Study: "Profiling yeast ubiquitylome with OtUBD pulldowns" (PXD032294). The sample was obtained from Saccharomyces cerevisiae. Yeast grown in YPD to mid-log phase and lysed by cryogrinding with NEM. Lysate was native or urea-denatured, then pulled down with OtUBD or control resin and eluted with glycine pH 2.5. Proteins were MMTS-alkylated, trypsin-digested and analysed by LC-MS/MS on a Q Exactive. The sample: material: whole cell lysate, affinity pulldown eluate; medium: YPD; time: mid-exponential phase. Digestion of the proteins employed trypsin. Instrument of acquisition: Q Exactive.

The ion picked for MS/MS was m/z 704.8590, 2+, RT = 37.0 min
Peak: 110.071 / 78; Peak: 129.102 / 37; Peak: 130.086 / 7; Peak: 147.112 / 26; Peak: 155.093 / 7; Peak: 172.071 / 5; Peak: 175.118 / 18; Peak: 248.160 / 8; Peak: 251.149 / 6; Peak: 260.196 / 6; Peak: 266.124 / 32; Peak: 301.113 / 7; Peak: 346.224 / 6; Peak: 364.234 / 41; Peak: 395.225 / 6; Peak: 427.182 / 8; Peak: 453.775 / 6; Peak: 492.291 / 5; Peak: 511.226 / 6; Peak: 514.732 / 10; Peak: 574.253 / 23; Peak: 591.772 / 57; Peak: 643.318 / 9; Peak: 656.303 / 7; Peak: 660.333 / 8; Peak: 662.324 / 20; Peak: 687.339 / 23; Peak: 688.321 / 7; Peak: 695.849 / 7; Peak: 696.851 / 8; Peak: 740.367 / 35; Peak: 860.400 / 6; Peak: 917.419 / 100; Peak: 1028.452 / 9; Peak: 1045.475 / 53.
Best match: LLHQGGFSHQER
Probability: 99%
Next best: -
PTMs: none
Molecular formula: C61H93N21O18
Calculated mass: 1407.7007 Da
Error: +1.9 ppm
Backbone bonds with an ion: 6 of 11
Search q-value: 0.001
Protein match: Guanine nucleotide-binding protein alpha-1 subunit (GPA1, P08539)
Position in protein: 63-74
Taxon: Saccharomyces cerevisiae
Measured neutral mass: 1407.703 Da
Interpreted peaks:
Peak: 110.071 / 78 (imm(H)); Peak: 129.102 / 37 (unknown); Peak: 130.086 / 7 (unknown); Peak: 147.112 / 26 (unknown); Peak: 155.093 / 7 (unknown); Peak: 172.071 / 5 (unknown); Peak: 175.118 / 18 (y1); Peak: 248.160 / 8 (unknown); Peak: 251.149 / 6 (internal LH); Peak: 260.196 / 6 (unknown); Peak: 266.124 / 32 (internal HQ); Peak: 301.113 / 7 (unknown); Peak: 346.224 / 6 (b3-H2O); Peak: 364.234 / 41 (b3); Peak: 395.225 / 6 (unknown); Peak: 427.182 / 8 (unknown); Peak: 453.775 / 6 (unknown); Peak: 492.291 / 5 (b4); Peak: 511.226 / 6 (unknown); Peak: 514.732 / 10 (y9-NH3 2+); Peak: 574.253 / 23 (unknown); Peak: 591.772 / 57 (y10 2+); Peak: 643.318 / 9 (unknown); Peak: 656.303 / 7 (y5); Peak: 660.333 / 8 (unknown); Peak: 662.324 / 20 (unknown); Peak: 687.339 / 23 (unknown); Peak: 688.321 / 7 (unknown); Peak: 695.849 / 7 (prec-H2O 2+); Peak: 696.851 / 8 (unknown); Peak: 740.367 / 35 (unknown); Peak: 860.400 / 6 (y7); Peak: 917.419 / 100 (y8); Peak: 1028.452 / 9 (y9-NH3); Peak: 1045.475 / 53 (y9).